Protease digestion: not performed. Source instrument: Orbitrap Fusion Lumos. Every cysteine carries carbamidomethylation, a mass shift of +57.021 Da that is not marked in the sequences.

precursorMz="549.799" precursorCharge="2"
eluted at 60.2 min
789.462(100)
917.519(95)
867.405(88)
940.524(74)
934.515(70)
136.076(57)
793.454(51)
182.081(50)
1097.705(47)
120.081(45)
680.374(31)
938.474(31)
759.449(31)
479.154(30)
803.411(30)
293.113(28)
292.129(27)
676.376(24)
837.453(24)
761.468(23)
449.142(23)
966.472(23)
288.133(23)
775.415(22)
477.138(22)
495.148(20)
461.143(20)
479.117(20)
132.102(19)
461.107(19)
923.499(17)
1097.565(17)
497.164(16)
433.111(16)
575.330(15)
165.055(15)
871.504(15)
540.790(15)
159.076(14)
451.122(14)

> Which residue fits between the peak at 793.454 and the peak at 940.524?
The difference is 147.070, which corresponds to phenylalanine (F), residue mass 147.068.

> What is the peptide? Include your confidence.
* GTFIRTIQY (firm, 99%)

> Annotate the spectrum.
imm. F 120.08 | imm. Y 136.08 | b2 159.08 | y1 182.08 | b3-H2O 288.13 | y2-H2O 292.13 | y2-NH3 293.11 | prec-H2O^2+ 540.79 | b5 575.33 | b6 676.38 | y5 680.37 | a7 761.47 | b7 789.46 | y6 793.45 | b8 917.52 | y7-NH3 923.50 | y7 940.52

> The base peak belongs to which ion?
The peak at m/z 789.462 is the ion b7, which here means the first 7 residues (GTFIRTI), charge 1+.